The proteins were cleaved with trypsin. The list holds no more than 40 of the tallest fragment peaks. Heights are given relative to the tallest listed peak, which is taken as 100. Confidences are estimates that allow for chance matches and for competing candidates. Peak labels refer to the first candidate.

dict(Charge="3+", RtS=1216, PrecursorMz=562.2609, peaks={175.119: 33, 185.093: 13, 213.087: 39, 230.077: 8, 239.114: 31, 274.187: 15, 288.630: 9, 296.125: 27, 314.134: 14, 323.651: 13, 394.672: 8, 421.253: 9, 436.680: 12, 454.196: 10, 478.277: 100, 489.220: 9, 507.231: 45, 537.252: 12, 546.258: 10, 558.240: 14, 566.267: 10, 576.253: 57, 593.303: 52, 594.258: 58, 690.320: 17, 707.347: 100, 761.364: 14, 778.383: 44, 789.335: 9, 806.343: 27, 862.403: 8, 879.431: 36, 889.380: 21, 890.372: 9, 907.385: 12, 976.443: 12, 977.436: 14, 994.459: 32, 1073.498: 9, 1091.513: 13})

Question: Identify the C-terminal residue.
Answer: Residue: arginine (R).

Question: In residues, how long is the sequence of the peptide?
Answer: 16 residues long.

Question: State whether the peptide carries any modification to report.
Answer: The answer is no.

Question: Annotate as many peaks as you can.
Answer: 175.119 = y1+, 274.187 = y2+, 421.253 = y3+, 478.277 = y4+, 593.303 = y5+, 707.347 = y6+, 778.383 = y7+, 879.431 = y8+, 994.459 = y9+, 1091.513 = y10+, 546.258 = y10++, 239.114 = b2+, 507.231 = b5+, 594.258 = b6+, 806.343 = b8+, 907.385 = b9+, 454.196 = b9++, 690.320 = y6-NH3+, 761.364 = y7-NH3+, 862.403 = y8-NH3+, 976.443 = y9-H2O+, 977.436 = y9-NH3+, 1073.498 = y10-H2O+, 537.252 = y10-H2O++, 489.220 = b5-H2O+, 576.253 = b6-H2O+, 288.630 = b6-H2O++, 394.672 = b8-H2O++, 889.380 = b9-H2O+, 890.372 = b9-NH3+, 566.267 = a6+, 185.093 = int(SP), 213.087 = int(PD), 230.077 = int(ND), 296.125 = int(PDT-H2O), 314.134 = int(PDT)

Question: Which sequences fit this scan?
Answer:
* HTGPNSPDTANDGFVR (prob. 0.99)

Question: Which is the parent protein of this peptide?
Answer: Heterogeneous nuclear ribonucleoprotein H (HNRNPH1, P31943), residues 99 to 114 (other genes whose proteins hold it: 1).

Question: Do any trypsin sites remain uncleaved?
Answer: Missed sites: 0.

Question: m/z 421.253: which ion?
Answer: The ion at m/z 421.253 is y3+, corresponding to the last 3 residues (FVR), charge 1+.

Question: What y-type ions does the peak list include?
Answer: y1, y2, y3, y4, y5, y6, y7, y8, y9 and y10.